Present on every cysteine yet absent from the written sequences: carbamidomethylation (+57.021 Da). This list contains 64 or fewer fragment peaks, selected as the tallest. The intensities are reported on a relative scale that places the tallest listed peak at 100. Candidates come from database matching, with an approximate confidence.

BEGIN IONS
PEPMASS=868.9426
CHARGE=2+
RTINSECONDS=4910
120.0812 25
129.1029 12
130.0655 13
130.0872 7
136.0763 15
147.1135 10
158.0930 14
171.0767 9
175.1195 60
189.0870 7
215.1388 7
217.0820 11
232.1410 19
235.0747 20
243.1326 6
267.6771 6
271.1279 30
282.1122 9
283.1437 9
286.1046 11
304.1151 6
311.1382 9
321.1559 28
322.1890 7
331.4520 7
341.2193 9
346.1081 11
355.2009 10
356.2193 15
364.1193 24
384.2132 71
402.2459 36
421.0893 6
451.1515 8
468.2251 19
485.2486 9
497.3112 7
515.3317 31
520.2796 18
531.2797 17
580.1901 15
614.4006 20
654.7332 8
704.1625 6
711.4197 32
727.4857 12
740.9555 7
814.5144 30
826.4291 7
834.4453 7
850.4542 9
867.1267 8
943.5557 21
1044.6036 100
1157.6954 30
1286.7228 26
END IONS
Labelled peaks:
y_1 175.1195
y_2 232.1410
y_4 402.2459
y_5 515.3317
y_6 614.4006
y_7 727.4857
y_8 814.5144
y_9 943.5557
y_10 1044.6036
y_11 1157.6954
y_12 1286.7228
b_2 217.0820
b_3 304.1151
b_4 451.1515
b_5 580.1901
y_1-NH3 158.0930
b_3-H2O 286.1046
a_2 189.0870
int IT 215.1388
int SM(+15.99) 235.0747
int EI 243.1326
int LGLG 341.2193
int ESM(+15.99)-H2O 346.1081
int ESM(+15.99) 364.1193
Candidates, best first:
  SESM(+15.99)EITESLVLGLGR, probability 99%
Chemical formula: C72H125N19O28S; Error: +2.5 ppm; Matched intensity: 54%; Cleavages seen: 13 of 15; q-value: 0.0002; Taxon: Homo sapiens; Precursor neutral mass: 1735.871 Da

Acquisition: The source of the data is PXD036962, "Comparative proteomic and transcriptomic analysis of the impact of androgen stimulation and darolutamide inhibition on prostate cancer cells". The biological material was derived from Homo sapiens. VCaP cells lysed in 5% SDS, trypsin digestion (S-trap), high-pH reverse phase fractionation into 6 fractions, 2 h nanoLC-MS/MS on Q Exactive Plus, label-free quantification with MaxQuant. Conditions of this sample: strain: VCaP; material: prostate cancer cell line. The peptides come from proteins digested with trypsin. How were the spectra acquired? On Q Exactive Plus, using HCD.